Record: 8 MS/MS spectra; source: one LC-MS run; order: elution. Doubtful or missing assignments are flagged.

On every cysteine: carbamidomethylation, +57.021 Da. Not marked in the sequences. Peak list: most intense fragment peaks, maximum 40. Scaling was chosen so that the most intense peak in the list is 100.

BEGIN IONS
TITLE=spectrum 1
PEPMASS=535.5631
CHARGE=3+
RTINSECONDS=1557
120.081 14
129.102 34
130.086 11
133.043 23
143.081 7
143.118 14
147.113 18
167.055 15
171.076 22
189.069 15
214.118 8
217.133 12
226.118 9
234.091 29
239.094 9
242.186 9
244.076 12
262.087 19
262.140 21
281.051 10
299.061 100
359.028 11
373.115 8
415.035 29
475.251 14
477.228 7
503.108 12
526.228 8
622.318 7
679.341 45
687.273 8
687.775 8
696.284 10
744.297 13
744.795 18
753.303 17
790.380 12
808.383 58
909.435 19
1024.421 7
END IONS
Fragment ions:
y1 +K	147.113
y4 +ESN	477.228
y11^2	696.284
y12^2 +N	753.303
b2 +VN	214.118
y1-H2O	129.102
y1-NH3	130.086
y11-H2O^2	687.273
y11-NH3^2	687.775
y12-H2O^2	744.297
y12-NH3^2	744.795
Imm-F	120.081
Leading candidate: VNKDDEEFIESNK with a calcium ion in place of two protons (+37.947 Da) (unlocalised) (about even, 40%)
Observed mass: 1603.667 Da

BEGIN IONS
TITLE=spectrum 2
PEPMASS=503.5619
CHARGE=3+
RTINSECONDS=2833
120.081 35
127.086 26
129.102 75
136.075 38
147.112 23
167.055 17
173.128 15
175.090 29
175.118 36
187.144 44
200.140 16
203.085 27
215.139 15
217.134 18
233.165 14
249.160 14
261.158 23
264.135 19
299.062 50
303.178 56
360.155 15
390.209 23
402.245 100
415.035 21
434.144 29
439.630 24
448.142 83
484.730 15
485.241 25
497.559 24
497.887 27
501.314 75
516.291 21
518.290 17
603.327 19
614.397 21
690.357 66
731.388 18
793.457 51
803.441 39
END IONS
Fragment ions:
y1 +R	175.118
y3 +AG	303.178
y4 +V	402.245
y5 +V	501.314
y6 +I	614.397
a2	264.135
parent-H2O^3	497.559
parent-NH3^3	497.887
Imm-Y	136.075
Leading candidate: QYYEGSEIVVAGR plus a calcium ion in place of two protons (+37.947 Da), site not determined (about even, 40%)
Observed mass: 1507.664 Da

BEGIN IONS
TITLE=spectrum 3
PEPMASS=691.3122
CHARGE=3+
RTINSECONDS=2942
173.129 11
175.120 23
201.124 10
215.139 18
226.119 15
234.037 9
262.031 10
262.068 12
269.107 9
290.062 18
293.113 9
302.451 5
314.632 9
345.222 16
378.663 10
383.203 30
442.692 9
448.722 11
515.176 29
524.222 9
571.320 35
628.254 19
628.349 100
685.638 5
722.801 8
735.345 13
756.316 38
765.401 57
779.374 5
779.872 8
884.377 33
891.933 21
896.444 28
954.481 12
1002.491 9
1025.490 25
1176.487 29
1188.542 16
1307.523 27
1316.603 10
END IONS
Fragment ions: no ion series assigned
Leading candidate: unknown
Observed mass: 2070.915 Da

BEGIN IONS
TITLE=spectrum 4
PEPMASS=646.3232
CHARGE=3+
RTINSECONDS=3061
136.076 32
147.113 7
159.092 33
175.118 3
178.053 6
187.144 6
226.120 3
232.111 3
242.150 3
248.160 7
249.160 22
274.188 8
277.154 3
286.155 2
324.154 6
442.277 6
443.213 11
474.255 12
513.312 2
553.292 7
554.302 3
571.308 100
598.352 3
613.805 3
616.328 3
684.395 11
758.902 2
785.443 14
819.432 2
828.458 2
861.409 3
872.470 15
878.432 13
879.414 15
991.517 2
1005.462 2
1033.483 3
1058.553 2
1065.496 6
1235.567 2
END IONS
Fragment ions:
y1 +K	147.113
y2 +T	248.160
y4 +PE	474.255
y5 +P	571.308
y5^2	286.155
y6 +L	684.395
y7 +T	785.443
y8 +S	872.470
y9 +W	1058.553
b2 +YL	277.154
b7	879.414
b8 +W	1065.496
y5-H2O	553.292
y15-H2O^2	878.432
b7-H2O	861.409
b10-H2O	1235.567
a2	249.160
int(PPE)	324.154
Imm-Y	136.076
Imm-W	159.092
Leading candidate: YLDKTEQ[+0.9840]WSTLPPETK (highly likely, 90%)
Modifications: deamidation on Q7 | Bonds covered: 9 of 15 | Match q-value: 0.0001 | Observed mass: 1935.948 Da

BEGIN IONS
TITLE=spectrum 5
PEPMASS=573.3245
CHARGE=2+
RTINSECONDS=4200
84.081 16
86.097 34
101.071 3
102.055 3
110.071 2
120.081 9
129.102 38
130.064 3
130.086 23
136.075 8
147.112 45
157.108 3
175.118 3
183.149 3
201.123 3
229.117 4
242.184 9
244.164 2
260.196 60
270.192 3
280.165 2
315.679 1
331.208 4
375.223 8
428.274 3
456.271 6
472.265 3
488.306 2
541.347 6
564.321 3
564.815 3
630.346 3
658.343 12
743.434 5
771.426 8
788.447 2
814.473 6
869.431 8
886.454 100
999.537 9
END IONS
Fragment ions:
y1 +K	147.112
y2 +L	260.196
y3 +D	375.223
y4 +I	488.306
b6	658.343
b7 +I	771.426
b8 +D	886.454
b9 +L	999.537
y1-H2O	129.102
y1-NH3	130.086
y2-H2O	242.184
b8-NH3	869.431
a6	630.346
a7	743.434
parent-H2O^2	564.321
parent-NH3^2	564.815
int(LD-CO)	201.123
int(LD)	229.117
Imm-K-NH3	84.081
Imm-L/I	86.097
Leading candidate: TTNLDIIDLK (less likely, 25%)
Observed mass: 1144.634 Da

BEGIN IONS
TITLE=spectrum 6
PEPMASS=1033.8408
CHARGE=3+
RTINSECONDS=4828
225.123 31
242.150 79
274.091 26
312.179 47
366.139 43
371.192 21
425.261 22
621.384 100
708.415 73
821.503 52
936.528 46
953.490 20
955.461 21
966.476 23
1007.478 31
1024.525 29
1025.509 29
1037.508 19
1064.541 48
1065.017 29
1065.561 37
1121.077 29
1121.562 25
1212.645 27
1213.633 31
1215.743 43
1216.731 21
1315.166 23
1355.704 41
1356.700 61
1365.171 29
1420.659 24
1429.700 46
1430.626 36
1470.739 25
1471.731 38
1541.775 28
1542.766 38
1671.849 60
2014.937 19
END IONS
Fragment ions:
y2 +HR	312.179
y3 +I	425.261
y5 +PV	621.384
y6 +S	708.415
y7 +L	821.503
y8 +D	936.528
y9 +Q[+0.9840]	1065.561
y10 +F	1212.645
y12 +GS	1356.700
y13 +D	1471.731
y14 +A	1542.766
y18	2014.937
y20^2 +LL	1121.077
y24^2	1365.171
y25^2 +E	1429.700
b2 +LQ	242.150
b3 +E	371.192
y25-H2O^2	1420.659
b2-NH3	225.123
b8-NH3	955.461
Leading candidate: LQETSNWLLSQQQ[+0.9840]ADGSFQ[+0.9840]DLSPVIHR (less likely, 25%); or LQETSNWLLSQ[+0.9840]QQADGSFQ[+0.9840]DLSPVIHR (less likely, 25%); or LQETSNWLLSQQ[+0.9840]QADGSFQ[+0.9840]DLSPVIHR (less likely, 20%); or LQETSN[+0.9840]WLLSQQQADGSFQ[+0.9840]DLSPVIHR (less likely, 15%)
Species: Homo sapiens | Observed mass: 3098.501 Da

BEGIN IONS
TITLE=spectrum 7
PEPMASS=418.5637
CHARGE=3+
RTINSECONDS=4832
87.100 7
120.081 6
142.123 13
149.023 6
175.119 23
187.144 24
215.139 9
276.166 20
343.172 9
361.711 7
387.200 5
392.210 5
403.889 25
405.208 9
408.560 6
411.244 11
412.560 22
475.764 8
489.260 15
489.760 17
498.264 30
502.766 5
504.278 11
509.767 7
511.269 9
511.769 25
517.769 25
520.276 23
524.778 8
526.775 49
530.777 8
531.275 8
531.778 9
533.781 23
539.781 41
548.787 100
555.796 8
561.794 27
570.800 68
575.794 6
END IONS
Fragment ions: no ion series assigned
Leading candidate: unassigned
Observed mass: 1252.669 Da

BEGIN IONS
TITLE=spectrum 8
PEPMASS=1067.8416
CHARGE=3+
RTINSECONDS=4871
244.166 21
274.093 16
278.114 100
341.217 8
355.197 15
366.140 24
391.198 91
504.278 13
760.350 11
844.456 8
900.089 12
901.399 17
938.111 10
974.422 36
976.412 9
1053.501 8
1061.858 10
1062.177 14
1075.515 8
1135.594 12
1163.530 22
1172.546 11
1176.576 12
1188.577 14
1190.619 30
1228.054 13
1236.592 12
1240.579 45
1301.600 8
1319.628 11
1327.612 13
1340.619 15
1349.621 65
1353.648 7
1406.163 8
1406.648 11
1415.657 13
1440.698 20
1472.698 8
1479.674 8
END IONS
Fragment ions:
y2 +PK	244.166
y8	974.422
y10 +TL	1188.577
y12 +VQ	1415.657
y13 +G	1472.698
y20^2	1172.546
y21^2 +K	1236.592
y23^2 +PE	1349.621
y24^2 +L	1406.163
b2 +YN	278.114
b3 +I	391.198
b4 +L	504.278
b25^2	1479.674
y3-H2O	355.197
y20-H2O^2	1163.530
y21-NH3^2	1228.054
y23-H2O^2	1340.619
b24-NH3^2	1406.648
parent-H2O^3	1061.858
parent-NH3^3	1062.177
int(NIL)	341.217
Leading candidate: YNILPEKEEFPFALGVQTLPQTCDEPK with a calcium ion in place of two protons (+37.947 Da) (unlocalised) (about even, 40%)
Observed mass: 3200.503 Da

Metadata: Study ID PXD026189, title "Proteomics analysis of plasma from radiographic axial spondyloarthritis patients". The analysed material came from Homo sapiens. Sample details: material: depleted plasma; time: baseline; treatment: none (pre-treatment); clinical group: axial spondyloarthritis, responder. The digest was prepared with trypsin. Tandem mass spectra were obtained on Q Exactive HF.